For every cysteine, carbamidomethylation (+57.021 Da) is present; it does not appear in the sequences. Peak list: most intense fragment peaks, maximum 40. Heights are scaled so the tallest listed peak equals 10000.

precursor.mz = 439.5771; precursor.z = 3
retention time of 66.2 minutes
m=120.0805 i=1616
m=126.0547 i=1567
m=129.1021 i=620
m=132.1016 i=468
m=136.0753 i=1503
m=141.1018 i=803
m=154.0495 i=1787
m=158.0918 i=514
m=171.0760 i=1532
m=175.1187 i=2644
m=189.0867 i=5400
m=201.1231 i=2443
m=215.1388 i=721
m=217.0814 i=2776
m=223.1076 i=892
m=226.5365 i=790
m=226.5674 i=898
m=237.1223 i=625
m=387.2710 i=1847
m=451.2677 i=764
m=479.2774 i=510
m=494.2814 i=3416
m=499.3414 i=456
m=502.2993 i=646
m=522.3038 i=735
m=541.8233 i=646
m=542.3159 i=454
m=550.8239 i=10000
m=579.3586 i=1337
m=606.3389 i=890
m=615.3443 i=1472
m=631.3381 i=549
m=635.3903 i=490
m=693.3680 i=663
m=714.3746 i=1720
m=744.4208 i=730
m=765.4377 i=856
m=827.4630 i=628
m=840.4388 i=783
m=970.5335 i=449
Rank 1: SELSRIEDLVR, confident, 99%
Molecular formula: C55H97N17O20
Monoisotopic mass: 1315.7096 Da
Explained intensity: 61%
Backbone bonds with an ion: 8 of 10
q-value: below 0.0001
Taxon: Fervidobacterium pennivorans
Residues whose order the peaks leave open: S4-R5, L9-V10
Assigned peaks:
m/z 158.09: y1-NH3
m/z 175.12: y1
m/z 189.09: a2
m/z 201.12: int. LS
m/z 217.08: b2
m/z 387.27: y3
m/z 494.28: y8++
m/z 502.30: y4
m/z 541.82: y9-H2O++
m/z 542.32: y9-NH3++
m/z 550.82: y9++
m/z 606.34: y10-H2O++
m/z 615.34: y10++
m/z 631.34: y5
m/z 744.42: y6
m/z 970.53: y8-NH3

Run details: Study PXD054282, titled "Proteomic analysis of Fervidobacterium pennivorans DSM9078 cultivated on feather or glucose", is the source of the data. Taxonomy: Fervidobacterium pennivorans DSM 9078. Sample conditions: strain: DSM 9078; genome: CP003260. Protease for the digest: trypsin. The instrument was Orbitrap Exploris 480.